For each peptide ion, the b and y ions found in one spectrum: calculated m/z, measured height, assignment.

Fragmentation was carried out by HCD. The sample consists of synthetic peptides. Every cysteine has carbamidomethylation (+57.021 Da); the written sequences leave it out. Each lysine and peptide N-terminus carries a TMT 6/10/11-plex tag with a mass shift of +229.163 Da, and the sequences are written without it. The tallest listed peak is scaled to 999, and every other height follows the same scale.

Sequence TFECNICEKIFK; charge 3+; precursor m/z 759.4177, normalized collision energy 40
331.218 719 b(1)
376.276 739 y(1)
478.286 380 b(2)
497.347 270 y(4)++
523.344 999 y(2)
561.868 100 y(5)++
607.329 649 b(3)
636.428 549 y(3)
641.883 200 y(6)++
698.425 110 y(7)++
755.447 90 y(8)++
767.360 380 b(4)
820.912 390 b(9)++
877.455 150 b(10)++
881.402 809 b(5)
899.983 100 y(10)++
950.989 70 b(11)++
973.518 140 y(11)++
993.686 140 y(4)
994.487 360 b(6)
1122.729 100 y(5)
1154.517 190 b(7)
1395.843 40 y(7)
1509.886 30 y(8)
1640.818 20 b(9)
1669.917 30 y(9)

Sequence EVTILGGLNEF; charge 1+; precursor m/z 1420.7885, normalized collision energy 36
359.213 460 b(1)
458.281 440 b(2)
559.329 999 b(3)
672.413 460 b(4)
785.497 230 b(5)
842.518 170 b(6)
899.540 240 b(7)
1012.624 50 b(8)
1126.667 50 b(9)

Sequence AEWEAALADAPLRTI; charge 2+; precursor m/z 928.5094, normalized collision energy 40
233.150 30 y(2)
301.207 330 b(1)
389.251 50 y(3)
430.250 549 b(2)
502.335 20 y(4)
599.388 110 y(5)
616.329 160 b(3)
670.425 999 y(6)
745.372 290 b(4)
785.452 30 y(7)
812.438 10 b(13)++
816.409 220 b(5)
856.489 50 y(8)
887.446 230 b(6)
969.573 20 y(9)
1000.530 70 b(7)
1040.610 30 y(10)
1071.567 30 b(8)
1111.647 50 y(11)
1186.594 110 b(9)
1240.690 20 y(12)
1257.631 20 b(10)
1426.769 20 y(13)

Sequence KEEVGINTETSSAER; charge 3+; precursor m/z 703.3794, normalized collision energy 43
175.119 979 y(1)
188.103 50 y(3)++
294.218 120 b(1)++
304.162 70 y(2)
358.739 430 b(2)++
375.199 80 y(3)
423.260 999 b(3)++
462.231 110 y(4)
472.794 220 b(4)++
501.305 629 b(5)++
549.263 120 y(5)
557.847 160 b(6)++
587.428 60 b(1)
614.869 190 b(7)++
632.312 20 y(12)++
650.310 220 y(6)
665.393 50 b(8)++
716.471 50 b(2)
729.914 50 b(9)++
761.355 30 y(14)++
779.353 80 y(7)
845.513 110 b(3)
880.401 80 y(8)
944.582 40 b(4)
967.510 30 b(14)++
994.444 110 y(9)
1001.603 100 b(5)
1107.528 20 y(10)
1114.687 20 b(6)
1164.549 70 y(11)
1263.618 30 y(12)

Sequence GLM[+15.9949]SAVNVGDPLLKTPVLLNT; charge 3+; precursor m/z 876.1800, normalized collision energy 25
234.108 156 y(2)
347.193 62 y(3)
460.277 62 y(4)
656.398 250 y(6)
705.380 125 b(5)
719.466 219 y(11)++
757.445 250 y(7)
804.449 187 b(6)
918.492 219 b(7)
935.547 999 b(14)++
986.071 937 b(15)++
1017.560 125 b(8)
1074.582 62 b(9)
1084.132 437 b(17)++
1114.703 250 y(8)
1140.674 593 b(18)++
1189.608 593 b(10)
1197.216 531 b(19)++
1227.787 94 y(9)
1399.745 62 b(12)
1437.924 94 y(11)